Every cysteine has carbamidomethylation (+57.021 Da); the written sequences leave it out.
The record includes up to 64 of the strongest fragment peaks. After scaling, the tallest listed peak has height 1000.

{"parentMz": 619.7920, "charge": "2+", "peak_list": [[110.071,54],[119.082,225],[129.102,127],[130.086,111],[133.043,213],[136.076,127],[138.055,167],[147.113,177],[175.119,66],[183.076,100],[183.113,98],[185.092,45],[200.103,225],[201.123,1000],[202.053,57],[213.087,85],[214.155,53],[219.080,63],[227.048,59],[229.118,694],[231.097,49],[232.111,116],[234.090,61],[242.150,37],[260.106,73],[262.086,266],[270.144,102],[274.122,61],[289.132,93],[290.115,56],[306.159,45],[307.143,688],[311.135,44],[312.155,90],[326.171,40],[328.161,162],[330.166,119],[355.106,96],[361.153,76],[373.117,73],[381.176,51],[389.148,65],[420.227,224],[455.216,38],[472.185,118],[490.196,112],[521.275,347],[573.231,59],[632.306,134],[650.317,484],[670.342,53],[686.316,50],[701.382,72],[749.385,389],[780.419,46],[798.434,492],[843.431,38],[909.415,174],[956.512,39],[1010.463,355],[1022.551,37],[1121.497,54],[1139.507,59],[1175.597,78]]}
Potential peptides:
#1 VETCVETLCK (confidence 99%)
Mods: only the fixed ones | Molecular formula: C50H87N13O19S2 | Theoretical neutral mass: 1237.5683 Da | Matched intensity: 69% | Backbone bonds with an ion: 9 of 9 | Measured neutral mass: 1237.569 Da
Peak identities: 201.12 a2, 229.12 b2, 307.14 y2, 650.32 y5, 749.39 y6, 1010.46 y8, 521.28 y4, 262.09 int TC, 420.23 y3, 133.04 imm. C(cam), 147.11 y1, 909.42 y7, 632.31 y5-H2O, 129.10 y1-H2O, 330.17 b3, 472.19 b4-H2O, 232.11 int CV-CO, 490.20 b4, 130.09 y1-NH3, 289.13 y2-H2O, 312.16 b3-H2O, 213.09 int ET-H2O, 361.15 int TCV, 260.11 int CV, 389.15 int CVE, 274.12 int LC, 234.09 int TC-CO, 1139.51 y9, 290.12 y2-NH3, 1121.50 y9-H2O, 231.10 int ET, 455.22 y7^2+

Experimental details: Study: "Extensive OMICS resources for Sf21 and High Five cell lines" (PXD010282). The study's record names Spodoptera frugiperda and Trichoplusia ni. Sample conditions: strain: Sf21; material: cells; extract: tryptic peptides, high pH reversed-phase prefractionated; method: MaxQuant Andromeda peak list, HCD FTMS. Protease for the digest: trypsin. Peaks come from MaxQuant's processed lists, in which most multiply charged fragments are given as 1+.